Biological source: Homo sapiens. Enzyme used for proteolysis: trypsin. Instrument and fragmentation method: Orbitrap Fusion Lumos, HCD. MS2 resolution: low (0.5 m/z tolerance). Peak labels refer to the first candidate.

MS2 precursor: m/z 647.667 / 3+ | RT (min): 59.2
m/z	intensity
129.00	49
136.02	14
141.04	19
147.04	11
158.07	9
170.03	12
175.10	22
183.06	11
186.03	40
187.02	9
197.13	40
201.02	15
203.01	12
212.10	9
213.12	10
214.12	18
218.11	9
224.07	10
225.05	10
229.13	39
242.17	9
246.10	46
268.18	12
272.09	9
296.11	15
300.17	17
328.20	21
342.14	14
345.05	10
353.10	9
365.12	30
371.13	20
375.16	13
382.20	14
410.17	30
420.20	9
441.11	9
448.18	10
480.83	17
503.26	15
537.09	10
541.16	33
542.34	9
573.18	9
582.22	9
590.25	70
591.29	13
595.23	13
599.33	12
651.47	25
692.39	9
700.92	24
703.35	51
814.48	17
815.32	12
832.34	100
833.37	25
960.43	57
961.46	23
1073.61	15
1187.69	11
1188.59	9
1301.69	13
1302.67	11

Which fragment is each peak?
832.34 [y7+], 590.25 [y5+], 960.43 [y8+], 703.35 [y6+], 246.10 [y2+], 197.13 [a2+], 229.13 [y2-NH3+], 541.16 [b5+], 410.17 [b4+], 651.47 [y11++], 833.37 [y7+ M+1], 700.92 [y12++], 961.46 [y8+ M+1], 175.10 [y1+], 480.83 [y8++], 296.11 [b3+], 503.26 [y4+], 1073.61 [y9+], 382.20 [a4+], 1301.69 [y11+], 375.16 [y3+], 591.29 [y5+ M+1], 268.18 [a3+], 1187.69 [y10+], 1302.67 [y11+ M+1], 542.34 [b5+ M+1], 1188.59 [y10+ M+1], 158.07 [y1-NH3+], 573.18 [y5-NH3+ or y15+++]

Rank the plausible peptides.
(pyro)-QLANMVNNLKEISQEAR (confident)